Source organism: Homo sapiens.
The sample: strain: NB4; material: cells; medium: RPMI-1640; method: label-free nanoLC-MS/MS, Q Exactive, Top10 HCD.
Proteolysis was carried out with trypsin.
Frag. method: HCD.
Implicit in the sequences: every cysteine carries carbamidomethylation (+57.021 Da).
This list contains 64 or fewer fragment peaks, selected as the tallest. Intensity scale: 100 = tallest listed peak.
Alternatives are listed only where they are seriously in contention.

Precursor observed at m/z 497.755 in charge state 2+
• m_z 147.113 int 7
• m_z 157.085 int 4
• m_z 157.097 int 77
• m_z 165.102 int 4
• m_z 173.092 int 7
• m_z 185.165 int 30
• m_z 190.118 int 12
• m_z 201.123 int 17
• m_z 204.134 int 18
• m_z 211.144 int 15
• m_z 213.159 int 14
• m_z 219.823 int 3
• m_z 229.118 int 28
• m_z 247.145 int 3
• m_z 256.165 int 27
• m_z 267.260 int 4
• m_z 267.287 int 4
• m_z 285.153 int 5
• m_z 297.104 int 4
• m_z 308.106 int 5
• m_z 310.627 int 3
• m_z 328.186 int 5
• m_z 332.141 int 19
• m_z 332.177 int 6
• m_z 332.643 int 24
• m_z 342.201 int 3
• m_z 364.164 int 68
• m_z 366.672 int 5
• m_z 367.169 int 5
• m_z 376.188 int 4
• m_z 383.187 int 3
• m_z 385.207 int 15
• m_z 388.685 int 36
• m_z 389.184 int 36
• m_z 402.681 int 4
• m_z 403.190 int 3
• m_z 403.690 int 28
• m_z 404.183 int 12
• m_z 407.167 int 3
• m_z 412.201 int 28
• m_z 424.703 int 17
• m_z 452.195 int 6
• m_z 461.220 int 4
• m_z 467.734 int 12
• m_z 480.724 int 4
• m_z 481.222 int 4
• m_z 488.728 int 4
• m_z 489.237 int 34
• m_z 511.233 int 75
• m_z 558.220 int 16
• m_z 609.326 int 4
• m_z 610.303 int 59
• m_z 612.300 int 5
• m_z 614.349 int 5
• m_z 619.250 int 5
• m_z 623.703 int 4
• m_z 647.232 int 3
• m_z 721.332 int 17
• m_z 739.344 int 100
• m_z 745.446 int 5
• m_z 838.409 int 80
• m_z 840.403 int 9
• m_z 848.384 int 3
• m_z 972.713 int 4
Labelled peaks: y1 at 147.11; y2 at 204.13; y3 at 364.16; y4 at 511.23; y5 at 610.30; y6 at 739.34; y7 at 838.41; b1 at 157.10; b2 at 256.17; b3 at 385.21; y6-H2O at 721.33; precursor-NH3^2+ at 489.24; int. VE-CO at 201.12; int. VE at 229.12; int. VF at 247.15; int. FC at 308.11; int. VEV at 328.19; int. EVF at 376.19
Top candidate: (+43.01)-IVEVFCGK [99%]
Molecular formula: C44H71N11O13S
Calculated mass: 993.4954 Da
Matched intensity: 59%
Bonds covered: 7 of 7